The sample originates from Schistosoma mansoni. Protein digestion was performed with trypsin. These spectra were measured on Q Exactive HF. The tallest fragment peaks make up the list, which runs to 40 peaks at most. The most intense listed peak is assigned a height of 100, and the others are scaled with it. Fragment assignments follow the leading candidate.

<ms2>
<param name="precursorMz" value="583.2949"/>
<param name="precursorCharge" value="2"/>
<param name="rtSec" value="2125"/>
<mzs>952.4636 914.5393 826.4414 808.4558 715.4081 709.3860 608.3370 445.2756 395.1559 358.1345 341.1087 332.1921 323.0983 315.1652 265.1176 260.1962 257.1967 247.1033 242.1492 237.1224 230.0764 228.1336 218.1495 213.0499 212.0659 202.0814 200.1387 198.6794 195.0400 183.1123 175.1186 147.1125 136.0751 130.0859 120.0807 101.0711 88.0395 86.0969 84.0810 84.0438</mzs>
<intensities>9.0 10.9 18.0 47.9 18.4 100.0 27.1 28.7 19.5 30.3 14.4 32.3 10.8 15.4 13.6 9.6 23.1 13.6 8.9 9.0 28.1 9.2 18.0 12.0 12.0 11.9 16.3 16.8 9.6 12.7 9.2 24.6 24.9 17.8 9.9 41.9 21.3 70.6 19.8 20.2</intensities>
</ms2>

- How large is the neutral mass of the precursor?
  1164.575 Da [(m/z − 1.00728) × 2].

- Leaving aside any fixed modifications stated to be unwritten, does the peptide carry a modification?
  No, there is none to report.

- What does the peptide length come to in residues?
  10 residues in total.

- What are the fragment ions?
  147.1125 = y1, 218.1495 = y2, 332.1921 = y3, 445.2756 = y4, 608.3370 = y5, 709.3860 = y6, 808.4558 = y7, 230.0764 = b2, 358.1345 = b3, 130.0859 = y1-NH3, 200.1387 = y2-H2O, 315.1652 = y3-NH3, 212.0659 = b2-H2O, 213.0499 = b2-NH3, 341.1087 = b3-NH3, 88.0395 = a1, 202.0814 = a2, 228.1336 = internal QV, 237.1224 = internal TY-CO, 265.1176 = internal TY, 84.0438 = imm Q-NH3, 84.0810 = imm K-NH3, 86.0969 = imm L/I, 101.0711 = imm Q, 136.0751 = imm Y

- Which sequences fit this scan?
  DNQVTYLNAK
Confidence: 99%

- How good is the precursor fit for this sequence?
  Theoretical m/z = 583.2960, thus error = -1.9 ppm.

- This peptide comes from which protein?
  thioredoxin-disulfide reductase (NADPH) (A0A3Q0KFL1), residues 252 to 261 (shared; other genes: 3).

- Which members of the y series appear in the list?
  y1, y2, y3, y4, y5, y6 and y7.